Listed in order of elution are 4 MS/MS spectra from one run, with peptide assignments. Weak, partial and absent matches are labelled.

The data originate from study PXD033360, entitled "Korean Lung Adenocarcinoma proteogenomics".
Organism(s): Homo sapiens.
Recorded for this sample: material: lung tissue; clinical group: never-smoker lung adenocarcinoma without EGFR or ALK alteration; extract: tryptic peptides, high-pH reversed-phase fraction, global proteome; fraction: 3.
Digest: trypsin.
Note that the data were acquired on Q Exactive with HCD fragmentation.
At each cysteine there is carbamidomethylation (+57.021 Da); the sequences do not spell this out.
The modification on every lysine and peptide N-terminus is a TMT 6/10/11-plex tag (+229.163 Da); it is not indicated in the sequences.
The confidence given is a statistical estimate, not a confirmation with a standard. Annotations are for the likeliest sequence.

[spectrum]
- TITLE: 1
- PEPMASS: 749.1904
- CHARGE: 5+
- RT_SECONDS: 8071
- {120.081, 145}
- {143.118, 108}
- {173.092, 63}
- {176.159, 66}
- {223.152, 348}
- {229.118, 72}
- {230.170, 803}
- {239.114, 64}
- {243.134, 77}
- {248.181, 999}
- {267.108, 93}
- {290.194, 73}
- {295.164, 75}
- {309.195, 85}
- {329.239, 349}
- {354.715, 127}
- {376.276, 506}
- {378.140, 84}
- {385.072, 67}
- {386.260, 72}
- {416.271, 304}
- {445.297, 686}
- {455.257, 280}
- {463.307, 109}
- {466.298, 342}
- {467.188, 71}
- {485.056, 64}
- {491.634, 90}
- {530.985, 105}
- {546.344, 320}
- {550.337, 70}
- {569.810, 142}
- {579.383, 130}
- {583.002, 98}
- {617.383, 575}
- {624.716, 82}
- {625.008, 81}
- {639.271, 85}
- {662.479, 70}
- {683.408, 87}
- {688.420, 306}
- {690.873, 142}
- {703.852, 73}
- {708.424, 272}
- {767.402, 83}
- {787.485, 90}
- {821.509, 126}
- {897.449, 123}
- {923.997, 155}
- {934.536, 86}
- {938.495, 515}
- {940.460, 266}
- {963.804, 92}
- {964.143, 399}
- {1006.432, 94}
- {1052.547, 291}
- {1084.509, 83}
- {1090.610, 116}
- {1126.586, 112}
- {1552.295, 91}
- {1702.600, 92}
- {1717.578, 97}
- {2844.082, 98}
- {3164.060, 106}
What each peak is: 120.081 [imm(F)]; 223.152 [y2-H2O^2]; 230.170 [intact tag]; 290.194 [b3^2]; 329.239 [b1]; 354.715 [b4^2]; 376.276 [y1]; 445.297 [y2-H2O]; 463.307 [y2]; 466.298 [b2]; 467.188 [internal HEEA]; 546.344 [y3-CH4SO]; 579.383 [b3]; 617.383 [y4-CH4SO]; 688.420 [y5-CH4SO]; 708.424 [b4]; 787.485 [y6-CH4SO]; 821.509 [b5]; 938.495 [b16^2]; 963.804 [b25^3]; 964.143 [b25^3 iso1]; 1052.547 [b18^2]; 1090.610 [b8]
First choice: VHIEIGPDGRVTGEADVEFATHEEAVAAM(+15.99)SK at M+2
How sure: very likely
Neutral mass: 3740.916 Da (M+2 peak); Order taken from the database: G6-D8, G9-D16, V17-E18, F19-A25, V26-M29

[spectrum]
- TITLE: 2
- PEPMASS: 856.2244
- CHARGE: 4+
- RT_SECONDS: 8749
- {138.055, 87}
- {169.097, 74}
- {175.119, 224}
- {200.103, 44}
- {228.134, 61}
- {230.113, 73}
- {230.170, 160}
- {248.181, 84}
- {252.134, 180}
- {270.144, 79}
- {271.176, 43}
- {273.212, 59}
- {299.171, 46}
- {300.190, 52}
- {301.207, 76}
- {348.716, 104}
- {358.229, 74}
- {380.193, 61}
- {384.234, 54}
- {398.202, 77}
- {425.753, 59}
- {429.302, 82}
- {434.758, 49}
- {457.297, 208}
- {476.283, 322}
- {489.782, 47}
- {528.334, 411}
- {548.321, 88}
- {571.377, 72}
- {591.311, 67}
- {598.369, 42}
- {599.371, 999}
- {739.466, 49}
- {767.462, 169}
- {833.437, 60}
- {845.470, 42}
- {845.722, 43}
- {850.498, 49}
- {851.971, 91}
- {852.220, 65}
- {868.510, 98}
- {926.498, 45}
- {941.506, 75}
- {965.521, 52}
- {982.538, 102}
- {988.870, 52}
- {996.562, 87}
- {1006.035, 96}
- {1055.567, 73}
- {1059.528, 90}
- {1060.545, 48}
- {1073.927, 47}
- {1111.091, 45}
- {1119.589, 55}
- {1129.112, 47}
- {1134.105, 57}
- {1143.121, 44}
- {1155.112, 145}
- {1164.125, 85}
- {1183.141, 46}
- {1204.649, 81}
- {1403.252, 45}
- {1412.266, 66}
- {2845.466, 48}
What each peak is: 169.097 [internal AP]; 175.119 [y1]; 200.103 [internal AQ]; 228.134 [internal QV]; 230.113 [internal TQ]; 230.170 [intact tag]; 252.134 [internal PAT-H2O]; 270.144 [internal PAT]; 271.176 [y2-NH3]; 273.212 [a1]; 299.171 [internal QVA]; 301.207 [b1]; 358.229 [b2]; 384.234 [internal VQR]; 398.202 [internal PATQ]; 429.302 [a3]; 457.297 [b3]; 476.283 [y4]; 528.334 [b4]; 571.377 [a5]; 591.311 [y5]; 599.371 [b5]; 739.466 [a7]; 767.462 [b7]; 833.437 [y7]; 850.498 [b8-H2O]; 868.510 [b8]; 941.506 [y25^3]; 982.538 [b26^3]; 988.870 [y27^3]; 996.562 [b9]; 1006.035 [y17-NH3^2]; 1055.567 [y18-NH3^2]; 1059.528 [y9]; 1119.589 [y19-NH3^2]; 1155.112 [y20-NH3^2]; 1204.649 [y21-NH3^2]; 1403.252 [y25-NH3^2]
First choice: AGVAAPATQVAQVTLQSVQRRPELEDSTLR at M+1
How sure: likely
Neutral mass: 3420.868 Da (M+1 peak)

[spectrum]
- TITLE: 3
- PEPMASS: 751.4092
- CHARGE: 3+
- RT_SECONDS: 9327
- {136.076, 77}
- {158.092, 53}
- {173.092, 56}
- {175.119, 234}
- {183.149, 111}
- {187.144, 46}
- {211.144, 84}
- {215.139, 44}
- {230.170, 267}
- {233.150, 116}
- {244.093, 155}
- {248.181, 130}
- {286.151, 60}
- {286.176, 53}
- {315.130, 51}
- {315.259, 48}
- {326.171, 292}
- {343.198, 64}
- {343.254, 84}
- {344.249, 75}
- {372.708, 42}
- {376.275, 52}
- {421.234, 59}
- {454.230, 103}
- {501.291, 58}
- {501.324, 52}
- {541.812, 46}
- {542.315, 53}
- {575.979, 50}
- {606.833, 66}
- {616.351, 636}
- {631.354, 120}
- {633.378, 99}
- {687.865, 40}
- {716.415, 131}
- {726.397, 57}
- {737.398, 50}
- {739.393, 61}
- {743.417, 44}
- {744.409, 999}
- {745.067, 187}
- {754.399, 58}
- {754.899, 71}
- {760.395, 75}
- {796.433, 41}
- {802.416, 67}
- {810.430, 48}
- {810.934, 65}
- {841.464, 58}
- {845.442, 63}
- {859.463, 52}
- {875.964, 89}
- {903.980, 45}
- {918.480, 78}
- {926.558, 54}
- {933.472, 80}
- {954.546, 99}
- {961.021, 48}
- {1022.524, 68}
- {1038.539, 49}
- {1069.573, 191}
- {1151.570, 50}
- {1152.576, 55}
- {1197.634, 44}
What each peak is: 136.076 [imm(Y)]; 158.092 [y1-NH3]; 175.119 [y1]; 230.170 [intact tag]; 286.151 [y2-NH3]; 421.234 [y7-H2O^2]; 501.291 [b2]; 541.812 [b7-NH3^2]; 542.315 [b7-NH3^2 iso1]; 631.354 [y5]; 687.865 [b9-NH3^2]; 726.397 [b4-NH3]; 737.398 [b10-NH3^2]; 743.417 [b4]; 745.067 [p-NH3^3]; 754.399 [y12^2]; 754.899 [y12^2 iso1]; 760.395 [y6]; 810.430 [b11^2]; 810.934 [b11^2 iso1]; 841.464 [y7-H2O]; 845.442 [b12-NH3^2]; 859.463 [y7]; 1022.524 [y8]; 1038.539 [b15^2]; 1151.570 [y9]; 1152.576 [y9 iso1]
First choice: RDLESLREYVESQLQR at M+2
How sure: near certain
Neutral mass: 2251.206 Da (M+2 peak); Order taken from the database: R1-D2, L3-E4, S5-R7, S12-Q15

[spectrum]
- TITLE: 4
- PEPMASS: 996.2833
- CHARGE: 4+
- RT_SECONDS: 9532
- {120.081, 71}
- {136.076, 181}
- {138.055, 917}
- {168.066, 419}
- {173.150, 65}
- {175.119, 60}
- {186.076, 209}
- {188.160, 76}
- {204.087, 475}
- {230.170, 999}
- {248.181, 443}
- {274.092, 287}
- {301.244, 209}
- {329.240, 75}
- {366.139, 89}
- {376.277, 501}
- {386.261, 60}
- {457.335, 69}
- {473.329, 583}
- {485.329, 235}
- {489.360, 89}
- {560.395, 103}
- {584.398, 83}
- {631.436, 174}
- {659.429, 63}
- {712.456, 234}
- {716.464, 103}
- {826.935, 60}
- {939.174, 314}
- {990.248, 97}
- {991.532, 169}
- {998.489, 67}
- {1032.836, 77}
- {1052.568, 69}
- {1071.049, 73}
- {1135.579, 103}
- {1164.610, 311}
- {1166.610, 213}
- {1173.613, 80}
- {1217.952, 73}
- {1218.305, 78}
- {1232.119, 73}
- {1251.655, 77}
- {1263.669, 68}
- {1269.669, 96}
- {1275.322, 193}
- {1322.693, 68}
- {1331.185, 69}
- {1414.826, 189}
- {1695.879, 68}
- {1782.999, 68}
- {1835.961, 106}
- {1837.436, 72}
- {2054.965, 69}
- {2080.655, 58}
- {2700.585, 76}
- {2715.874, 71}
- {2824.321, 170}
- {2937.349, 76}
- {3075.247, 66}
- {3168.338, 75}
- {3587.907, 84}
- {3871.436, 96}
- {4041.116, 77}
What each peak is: 120.081 [imm(F)]; 136.076 [imm(Y)]; 230.170 [intact tag]; 301.244 [a1]; 329.240 [b1]; 376.277 [y1]; 386.261 [b2]; 457.335 [a3]; 485.329 [b3]; 489.360 [y2]; 560.395 [y3]; 584.398 [b4]; 631.436 [y4]; 712.456 [b5]; 939.174 [y21^3]; 998.489 [b23^3]; 1164.610 [b9]
First choice: VGVVQYSSDTRTEFNLNQYYQRDELLAAIK at M+3
How sure: likely
Alternatives: VGVVQYSSDTRTEFNLN(+0.98)QYYQRDELLAAIK at M+2, long shot; VGVVQYSSDTRTEFN(+0.98)LNQYYQRDELLAAIK at M+2, long shot
Neutral mass: 3981.104 Da (M+3 peak)